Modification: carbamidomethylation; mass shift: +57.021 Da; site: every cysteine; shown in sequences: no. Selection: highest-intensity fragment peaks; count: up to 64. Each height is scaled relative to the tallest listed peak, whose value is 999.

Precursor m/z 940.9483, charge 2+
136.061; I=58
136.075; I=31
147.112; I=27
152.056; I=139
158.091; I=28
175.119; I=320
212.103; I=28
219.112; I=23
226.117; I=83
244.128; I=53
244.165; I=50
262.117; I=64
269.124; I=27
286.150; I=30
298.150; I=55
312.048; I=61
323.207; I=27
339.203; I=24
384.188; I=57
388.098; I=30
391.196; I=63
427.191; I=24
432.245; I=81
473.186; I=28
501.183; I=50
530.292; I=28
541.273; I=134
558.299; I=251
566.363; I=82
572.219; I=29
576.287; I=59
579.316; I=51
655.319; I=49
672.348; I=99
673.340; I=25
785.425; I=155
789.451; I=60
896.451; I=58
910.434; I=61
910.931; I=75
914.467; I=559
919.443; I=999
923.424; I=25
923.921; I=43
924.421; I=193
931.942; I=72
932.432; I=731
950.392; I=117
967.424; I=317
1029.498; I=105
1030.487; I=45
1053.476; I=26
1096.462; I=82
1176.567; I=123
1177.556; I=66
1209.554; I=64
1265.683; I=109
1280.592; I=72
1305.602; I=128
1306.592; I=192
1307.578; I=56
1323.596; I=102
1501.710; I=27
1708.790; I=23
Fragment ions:
y(1) +R	175.12
y(5)	558.30
y(6) +N	672.35
y(7) +L	785.43
y(8) +E	914.47
y(9) +D	1029.50
y(10) +F	1176.57
y(11) +E	1305.60
b(2) +[Carbamyl]-AF	262.12
b(5) +TGR	576.29
b(8) +EFD	967.42
b(9) +E	1096.46
b(10) +L	1209.55
b(11) +N	1323.60
y(1)-NH3	158.09
y(2)-NH3	286.15
y(5)-NH3	541.27
y(6)-NH3	655.32
y(8)-H2O	896.45
y(13)-NH3	1501.71
b(8)-NH3	950.39
precursor-H2O++	931.94
precursor-NH3++	932.43
int. NP	212.10
int. PSAQ	384.19
Matches:
1. [Carbamyl]-AFTGREFDELNPSAQR | 99%
Molecular formula: C80H121N25O28
Protein: Sarcoplasmic/endoplasmic reticulum calcium ATPase 2 (ATP2A2, P16615)
Protein's organism: Homo sapiens
Order not fixed by the main ion series: A1-F2, T3-R5, P12-Q15

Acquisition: Source organism: Homo sapiens. Sample conditions: material: lung tissue; clinical group: lung squamous cell carcinoma tumor; method: label-free LC-MS/MS, Q Exactive, basic reversed-phase fractionation; fraction: bRPLC fraction 05. Proteins were cut into peptides with trypsin. Fragmentation by HCD.